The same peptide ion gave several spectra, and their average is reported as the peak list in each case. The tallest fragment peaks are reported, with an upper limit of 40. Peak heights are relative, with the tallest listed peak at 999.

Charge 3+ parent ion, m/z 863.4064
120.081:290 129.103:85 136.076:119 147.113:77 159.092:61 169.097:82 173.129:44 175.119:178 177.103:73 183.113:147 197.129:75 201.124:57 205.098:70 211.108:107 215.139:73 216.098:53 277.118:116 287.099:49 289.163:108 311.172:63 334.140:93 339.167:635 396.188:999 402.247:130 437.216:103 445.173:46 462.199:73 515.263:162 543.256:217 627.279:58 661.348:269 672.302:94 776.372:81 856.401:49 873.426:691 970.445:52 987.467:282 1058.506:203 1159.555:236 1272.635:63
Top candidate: Q(-17.03)VQGFEIN(+0.98)GNTGSLTANPDC(+57.02)VINR (80%) / Q(-17.03)VQGFEINGN(+0.98)TGSLTANPDC(+57.02)VINR (15%)
Localization is not certain.
From protein: Penicillin-binding protein activator LpoA (lpoA, P45464)
Species: Escherichia coli
Assignments, taking the likeliest candidate: 175.119 [y1+] | 289.163 [y2+] | 402.247 [y3+] | 661.348 [y5+] | 776.372 [y6+] | 873.426 [y7+] | 437.216 [y7++] | 987.467 [y8+] | 1058.506 [y9+] | 1159.555 [y10+] | 1272.635 [y11+] | 211.108 [b2+] | 339.167 [b3+] | 396.188 [b4+] | 543.256 [b5+] | 672.302 [b6+] | 856.401 [y7-NH3+] | 970.445 [y8-NH3+] | 183.113 [a2+] | 311.172 [a3+] | 515.263 [a5+] | 173.129 [int. SL-CO] | 177.103 [int. GF-CO] | 197.129 [int. LT-H2O] | 201.124 [int. SL] | 205.098 [int. GF] | 215.139 [int. LT] | 216.098 [int. NT] | 277.118 [int. FE] | 287.099 [int. N(+0.98)GN] | 334.140 [int. GFE] | 462.199 [int. QGFE] | 120.081 [imm F]

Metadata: Sample source (organism): Escherichia coli. Acquired with HCD fragmentation.